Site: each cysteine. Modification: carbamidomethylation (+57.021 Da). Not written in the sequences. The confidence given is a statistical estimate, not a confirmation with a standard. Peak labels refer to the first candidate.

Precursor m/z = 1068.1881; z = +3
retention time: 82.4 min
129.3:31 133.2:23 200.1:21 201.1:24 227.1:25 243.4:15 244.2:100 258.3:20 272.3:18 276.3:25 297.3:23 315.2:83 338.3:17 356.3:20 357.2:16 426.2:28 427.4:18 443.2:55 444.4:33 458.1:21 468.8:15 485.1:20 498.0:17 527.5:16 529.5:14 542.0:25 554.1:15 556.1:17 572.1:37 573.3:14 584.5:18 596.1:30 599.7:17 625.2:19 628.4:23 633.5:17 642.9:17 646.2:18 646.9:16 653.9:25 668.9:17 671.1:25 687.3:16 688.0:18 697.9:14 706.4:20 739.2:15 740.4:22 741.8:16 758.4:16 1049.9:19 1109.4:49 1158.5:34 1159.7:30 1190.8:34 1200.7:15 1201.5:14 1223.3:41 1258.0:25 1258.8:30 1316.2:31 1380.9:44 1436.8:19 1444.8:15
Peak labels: 227.1 b2-NH3; 244.2 b2; 258.3 y2-H2O; 276.3 y2; 297.3 b3-H2O; 315.2 b3; 426.2 b4-NH3; 443.2 b4; 596.1 y11²⁺; 687.3 b6; 706.4 y6; 740.4 b7-H2O; 758.4 b7; 1109.4 y21²⁺; 1158.5 y22²⁺; 1190.8 y11
Proposed peptide: DQAQEDAQVAAEILEIADTPSGDKTSLETR via the M+1 peak (0.50) / DQAQEDAQ[+0.9840]VAAEILEIADTPSGDKTSLETR (0.35) / none of these (0.15)
The extra dalton could be deamidation or an isotope peak.
Protein: Annexin A6 (Anxa6, P14824)
Position in protein: 517-546
Species: Mus musculus

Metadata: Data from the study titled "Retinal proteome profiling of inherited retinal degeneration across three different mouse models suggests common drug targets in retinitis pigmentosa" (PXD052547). The analysed material came from Mus musculus. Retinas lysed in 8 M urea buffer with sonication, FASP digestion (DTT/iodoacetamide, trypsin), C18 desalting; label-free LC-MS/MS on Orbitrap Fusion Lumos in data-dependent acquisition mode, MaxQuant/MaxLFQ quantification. Sample conditions: material: retina; genotype: RhoP23H/WT heterozygous; health: retinitis pigmentosa model (autosomal dominant). Peptides were generated by digestion with trypsin. Note that the data were acquired on Orbitrap Fusion Lumos with HCD fragmentation. MS2 resolution: low (0.5 m/z tolerance).